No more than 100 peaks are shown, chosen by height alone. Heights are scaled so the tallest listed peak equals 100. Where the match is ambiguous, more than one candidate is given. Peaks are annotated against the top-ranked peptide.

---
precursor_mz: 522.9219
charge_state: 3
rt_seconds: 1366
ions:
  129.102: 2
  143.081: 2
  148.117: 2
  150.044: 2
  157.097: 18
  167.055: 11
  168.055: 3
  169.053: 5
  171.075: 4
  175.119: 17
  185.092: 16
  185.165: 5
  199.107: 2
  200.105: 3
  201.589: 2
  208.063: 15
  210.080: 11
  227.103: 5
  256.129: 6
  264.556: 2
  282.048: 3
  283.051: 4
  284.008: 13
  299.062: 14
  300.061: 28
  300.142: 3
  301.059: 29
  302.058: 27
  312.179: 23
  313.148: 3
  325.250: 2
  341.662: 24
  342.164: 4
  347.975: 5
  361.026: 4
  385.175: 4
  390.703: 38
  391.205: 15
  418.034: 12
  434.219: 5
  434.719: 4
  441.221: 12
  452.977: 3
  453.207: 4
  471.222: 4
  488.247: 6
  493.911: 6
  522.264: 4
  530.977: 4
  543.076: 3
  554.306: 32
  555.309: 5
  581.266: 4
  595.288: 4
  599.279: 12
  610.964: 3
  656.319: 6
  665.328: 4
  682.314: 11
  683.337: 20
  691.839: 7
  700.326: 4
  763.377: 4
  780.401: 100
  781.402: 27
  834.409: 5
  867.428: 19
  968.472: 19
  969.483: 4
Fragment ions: y1 +R at 175.119, y2 +H at 312.179, y3 +E at 441.221, y4 +L at 554.306, y6 +PE at 780.401, y6^2 at 390.703, y7 +S at 867.428, y7^2 at 434.219, y8 +T at 968.472, y12^2 at 656.319, y13^2 +A at 691.839, y14^3 +P at 493.911, b2 +SP at 185.092, b3 +A at 256.129, b4 +G at 313.148, b6 +SA at 471.222, b7 +Q at 599.279, b8 +T at 700.326, y5-H2O at 665.328, y6-NH3 at 763.377, b6-H2O at 453.207, b7-H2O at 581.266, b8-H2O at 682.314, a2 at 157.097, internal PE-CO at 199.107, internal AQ at 200.105, internal PE at 227.103, y6^2 13C at 391.205, y7^2 13C at 434.719, y4 13C at 555.309, y6 13C at 781.402, y8 13C at 969.483
Suggested sequence: SPAGSAQTSPELEHR (prob. 99%)
Mods: none | Molecular formula: C64H103N21O25 | Precursor error: +0.3 ppm | Matched intensity: 60% | Protein: Transmembrane protein 266 (TMEM266, Q2M3C6) | Residues: 459-473

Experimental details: Material from Homo sapiens was analysed. Fragmentation mode: HCD.